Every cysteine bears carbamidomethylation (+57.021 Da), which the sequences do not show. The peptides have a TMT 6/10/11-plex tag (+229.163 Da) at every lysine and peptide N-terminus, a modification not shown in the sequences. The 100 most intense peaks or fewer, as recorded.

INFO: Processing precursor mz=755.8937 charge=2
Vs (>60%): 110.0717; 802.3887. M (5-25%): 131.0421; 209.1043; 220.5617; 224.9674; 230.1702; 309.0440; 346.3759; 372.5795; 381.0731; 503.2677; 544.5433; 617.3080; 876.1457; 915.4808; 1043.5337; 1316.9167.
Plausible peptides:
#1 ASDGGANIQLHAQ, probable
Formula: C60[13C]4H104N19[15N]O22
Calculated mass: 1509.7739 Da
Precursor error: -0.7 ppm
Explained intensity: 68%
Bond coverage: 5 of 12
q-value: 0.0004
Protein: Serine/threonine-protein kinase SIK3 (SIK3, Q9Y2K2)
Location: 550-562
Neutral mass: 1509.773 Da
Order not shown by the fragments: A1-D3, A6-N7, L10-Q13
Marked peaks: 503.2677 b3, 617.3080 b5, 802.3887 b7, 915.4808 b8, 1043.5337 b9, 209.1043 int(HA), 110.0717 immonium H, 230.1702 cleaved tag

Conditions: Sample origin: Homo sapiens. Sample details: material: lysate mix of HEK293, K-562, HepG2 cells and placenta; method: kinobeads pull-down, TMT labelled. The proteins were cleaved with trypsin.